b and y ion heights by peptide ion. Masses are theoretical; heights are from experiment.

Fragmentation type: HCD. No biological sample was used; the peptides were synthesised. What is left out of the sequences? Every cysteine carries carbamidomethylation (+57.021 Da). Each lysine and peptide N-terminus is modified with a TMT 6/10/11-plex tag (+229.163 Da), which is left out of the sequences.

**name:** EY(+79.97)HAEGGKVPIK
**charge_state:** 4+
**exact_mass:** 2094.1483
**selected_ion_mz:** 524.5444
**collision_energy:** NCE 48
质荷比,相对强度,归属
293.710,2.0,y3²⁺
359.213,52.0,b1
370.154,100.0,b3²⁺
376.276,54.0,y1
386.265,2.0,y7³⁺
405.673,10.0,b4²⁺
470.194,5.0,b5²⁺
470.899,3.0,b8³⁺
489.360,13.0,y2
498.705,3.0,b6²⁺
527.216,3.0,b7²⁺
550.384,1.0,y6²⁺
578.895,7.0,y7²⁺
586.413,42.0,y3
602.242,21.0,b2
643.416,4.0,y8²⁺
678.934,3.0,y9²⁺
685.481,4.0,y4
705.845,1.0,b8²⁺
739.301,8.0,b3
810.339,2.0,b4
939.381,1.0,b5

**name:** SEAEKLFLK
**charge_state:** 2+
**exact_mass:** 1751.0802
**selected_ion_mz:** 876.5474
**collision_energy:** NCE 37
质荷比,相对强度,归属
317.202,35.0,b1
376.276,100.0,y1
446.245,55.0,b2
489.360,42.0,y2
517.282,23.0,b3
553.889,25.0,y5²⁺
558.837,18.0,b6²⁺
632.371,24.0,b7²⁺
636.428,51.0,y3
646.325,42.0,b4
653.929,12.0,y7²⁺
718.450,17.0,y8²⁺
749.512,40.0,y4
1003.582,85.0,b5
1116.667,60.0,b6
1263.735,43.0,b7
1306.850,18.0,y7
1376.819,33.0,b8

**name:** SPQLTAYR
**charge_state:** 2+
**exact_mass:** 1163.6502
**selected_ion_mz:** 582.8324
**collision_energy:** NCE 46
质荷比,相对强度,归属
175.119,100.0,y1
317.202,71.0,b1
338.182,15.0,y2
409.219,14.0,y3
414.255,4.0,b2
510.267,14.0,y4
542.314,100.0,b3
623.351,15.0,y5
655.398,33.0,b4
751.410,9.0,y6
756.445,20.0,b5
827.482,6.0,b6
848.462,34.0,y7

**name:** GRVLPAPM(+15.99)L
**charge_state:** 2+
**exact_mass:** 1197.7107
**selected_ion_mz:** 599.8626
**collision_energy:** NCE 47
质荷比,相对强度,归属
132.102,10.9,y1
279.137,41.3,y2
287.192,15.2,b1
328.226,78.3,b4²⁺
376.190,39.1,y3
376.753,100.0,b5²⁺
412.271,86.9,b6²⁺
443.293,73.9,b2
460.798,63.0,b7²⁺
542.361,26.1,b3
655.445,43.5,b4
752.498,28.3,b5
823.535,56.5,b6
920.588,2.2,b7

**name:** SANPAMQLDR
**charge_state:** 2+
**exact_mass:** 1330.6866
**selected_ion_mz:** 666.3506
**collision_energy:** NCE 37
质荷比,相对强度,归属
175.119,100.0,y1
290.146,4.0,y2
317.202,24.0,b1
388.239,23.0,b2
403.230,5.0,y3
502.282,75.0,b3
531.289,4.0,y4
599.335,8.0,b4
662.329,6.0,y5
670.372,47.0,b5
733.366,4.0,y6
801.413,27.0,b6
830.419,37.0,y7
929.471,16.0,b7
944.462,13.0,y8
1015.499,19.0,y9
1042.555,4.0,b8
1157.582,22.0,b9

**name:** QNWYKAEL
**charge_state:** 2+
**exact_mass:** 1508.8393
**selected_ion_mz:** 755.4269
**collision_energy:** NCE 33
质荷比,相对强度,归属
358.229,41.0,b1
472.272,25.0,b2
589.840,49.0,b5²⁺
625.358,39.0,b6²⁺
658.351,22.0,b3
689.440,23.0,y4
689.880,100.0,b7²⁺
821.414,20.0,b4
852.503,23.0,y5
1038.582,13.0,y6
1152.625,23.0,y7

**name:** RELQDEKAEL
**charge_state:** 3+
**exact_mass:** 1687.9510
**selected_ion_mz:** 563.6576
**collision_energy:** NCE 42
质荷比,相对强度,归属
132.102,13.0,y1
193.639,11.0,b1²⁺
258.161,22.0,b2²⁺
261.145,2.0,y2
314.703,8.0,b3²⁺
332.182,1.0,y3
378.732,17.0,b4²⁺
386.271,10.0,b1
436.245,100.0,b5²⁺
500.767,19.0,b6²⁺
515.314,7.0,b2
587.829,4.0,y8²⁺
628.398,11.0,b3
679.396,8.0,b7²⁺
689.440,12.0,y4
714.914,4.0,b8²⁺
756.457,5.0,b4
779.435,2.0,b9²⁺
818.482,14.0,y5
871.484,19.0,b5
933.509,6.0,y6
1000.526,11.0,b6
1061.568,2.0,y7
1174.652,1.0,y8
1303.694,1.0,y9

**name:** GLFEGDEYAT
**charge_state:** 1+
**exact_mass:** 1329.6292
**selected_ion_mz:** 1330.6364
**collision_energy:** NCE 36
质荷比,相对强度,归属
287.192,48.0,b1
400.276,60.0,b2
547.344,39.0,b3
676.387,36.0,b4
733.408,11.0,b5
848.435,100.0,b6
977.478,39.0,b7
1140.541,13.0,b8
1211.578,3.0,b9

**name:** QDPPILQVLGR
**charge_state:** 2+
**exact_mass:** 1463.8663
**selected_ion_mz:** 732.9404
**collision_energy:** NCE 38
质荷比,相对强度,归属
175.119,8.0,y1
232.140,3.0,y2
345.224,2.0,y3
358.229,19.0,b1
444.293,2.0,y4
473.256,100.0,b2
496.816,1.0,y9²⁺
570.308,4.0,b3
572.352,1.0,y5
685.436,2.0,y6
780.445,7.0,b5
893.529,3.0,b6
895.572,3.0,y8
992.625,52.0,y9
1021.588,2.0,b7
1107.652,1.0,y10

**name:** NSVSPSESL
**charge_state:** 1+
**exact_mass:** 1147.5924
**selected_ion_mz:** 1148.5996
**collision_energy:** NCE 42
质荷比,相对强度,归属
132.102,2.0,y1
219.134,4.0,y2
344.213,62.0,b1
431.245,100.0,b2
530.314,27.0,b3
532.261,1.0,y5
617.346,14.0,b4
801.430,2.0,b6

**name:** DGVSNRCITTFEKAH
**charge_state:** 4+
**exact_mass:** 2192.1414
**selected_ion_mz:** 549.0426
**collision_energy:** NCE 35
质荷比,相对强度,归属
156.077,100.0,y1
227.114,17.0,y2
292.690,6.0,y3²⁺
345.197,9.0,b1
357.211,4.0,y4²⁺
402.219,6.0,b2
429.735,7.0,b6²⁺
430.745,4.0,y5²⁺
481.269,2.0,y6²⁺
497.936,4.0,y10³⁺
501.287,7.0,b3
509.751,8.0,b7²⁺
531.793,3.0,y7²⁺
566.293,6.0,b8²⁺
584.372,7.0,y3
588.319,4.0,b4
616.816,8.0,b9²⁺
616.991,2.0,y14³⁺
656.352,62.0,b13³⁺
667.340,17.0,b10²⁺
668.350,4.0,y9²⁺
680.031,53.0,b14³⁺
702.362,2.0,b5
713.414,5.0,y4
740.874,5.0,b11²⁺
746.401,6.0,y10²⁺
805.396,8.0,b12²⁺
860.483,2.0,y5